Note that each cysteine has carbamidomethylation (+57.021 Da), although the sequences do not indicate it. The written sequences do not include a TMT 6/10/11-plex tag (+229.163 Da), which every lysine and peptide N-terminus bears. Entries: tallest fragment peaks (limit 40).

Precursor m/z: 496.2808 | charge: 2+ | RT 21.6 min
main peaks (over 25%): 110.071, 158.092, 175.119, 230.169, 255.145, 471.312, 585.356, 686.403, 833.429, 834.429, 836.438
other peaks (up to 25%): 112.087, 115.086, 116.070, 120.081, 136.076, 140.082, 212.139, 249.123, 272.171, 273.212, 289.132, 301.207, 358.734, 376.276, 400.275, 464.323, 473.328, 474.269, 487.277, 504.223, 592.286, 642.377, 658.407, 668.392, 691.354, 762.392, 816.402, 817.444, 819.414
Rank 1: AVANTMR
Conf.: 0.99
PTMs: only the fixed ones | Theoretical neutral mass: 990.5483 Da | Precursor error: -1.3 ppm | Intensity explained: 48% | Bonds covered: 6 of 6 | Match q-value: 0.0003 | Species: Mus musculus | Precursor neutral mass: 990.547 Da
What each peak is: y1 (175.119); y5 (592.286); y6 (691.354); b1 (301.207); b2 (400.275); b3 (471.312); b4 (585.356); b5 (686.403); b6 (817.444); y1-NH3 (158.092); y2-NH3 (289.132); y4-NH3 (504.223); b5-H2O (668.392); a1 (273.212); a5 (658.407); prec-H2O²⁺ (487.277); immonium R-NH3 (112.087); cleaved tag (230.169)

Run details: Biological source: Mus musculus. Sample details: strain: C57BL/6N; sex: male and female mixed in TMT set. Enzymatic digestion was performed using trypsin. Peptides were fragmented with HCD and the spectra were recorded on Orbitrap Exploris 240.